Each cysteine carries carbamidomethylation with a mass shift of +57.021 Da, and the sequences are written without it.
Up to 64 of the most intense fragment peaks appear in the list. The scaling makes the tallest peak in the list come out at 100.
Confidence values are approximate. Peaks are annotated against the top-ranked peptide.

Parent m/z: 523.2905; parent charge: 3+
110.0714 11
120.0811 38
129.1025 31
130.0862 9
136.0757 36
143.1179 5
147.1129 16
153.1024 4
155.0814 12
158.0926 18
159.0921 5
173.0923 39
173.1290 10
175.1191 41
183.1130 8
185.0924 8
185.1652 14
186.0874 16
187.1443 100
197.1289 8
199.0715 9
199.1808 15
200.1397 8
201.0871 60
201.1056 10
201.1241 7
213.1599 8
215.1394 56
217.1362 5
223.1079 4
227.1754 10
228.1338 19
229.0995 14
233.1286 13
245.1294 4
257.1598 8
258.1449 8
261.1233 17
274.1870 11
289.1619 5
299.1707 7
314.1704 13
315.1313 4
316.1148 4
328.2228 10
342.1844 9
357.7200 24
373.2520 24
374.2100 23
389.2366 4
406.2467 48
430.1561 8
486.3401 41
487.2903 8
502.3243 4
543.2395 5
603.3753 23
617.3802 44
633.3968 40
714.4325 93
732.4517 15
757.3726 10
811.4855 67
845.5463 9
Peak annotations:
ion	m/z
y1-NH3	158.0926
int. AE-CO	173.0923
y1	175.1191
int. IV-CO	185.1652
int. NA	186.0874
a2	187.1443
b2-H2O	197.1289
int. LI-CO	199.1808
int. IN-CO	200.1397
int. AE	201.0871
int. PM-CO	201.1056
int. IV	213.1599
b2	215.1394
int. MI-CO	217.1362
int. LI	227.1754
int. IN	228.1338
int. PM	229.0995
int. MI	245.1294
y2-NH3	257.1598
y2	274.1870
int. INA	299.1707
int. NAE	315.1313
int. AED	316.1148
b3	328.2228
int. PMI	342.1844
y6(2+)	357.7200
y3	373.2520
y7(2+)	406.2467
int. NAED	430.1561
y4	486.3401
y5	617.3802
y6	714.4325
b7	757.3726
y7	811.4855
Potential peptides:
- TLINAEDPPMIVVR 99%
Modified residues: none
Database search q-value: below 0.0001
Protein: Ras GTPase-activating-like protein IQGAP1 (Iqgap1, Q9JKF1)

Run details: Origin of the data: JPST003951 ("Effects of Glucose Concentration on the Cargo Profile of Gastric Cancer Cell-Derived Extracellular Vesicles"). Species of origin: Mus musculus. Conditions of this sample: strain: GAN-KP gastric cancer cells; material: extracellular vesicles from conditioned medium. enzyme=trypsin. Instrument for these spectra: Q Exactive.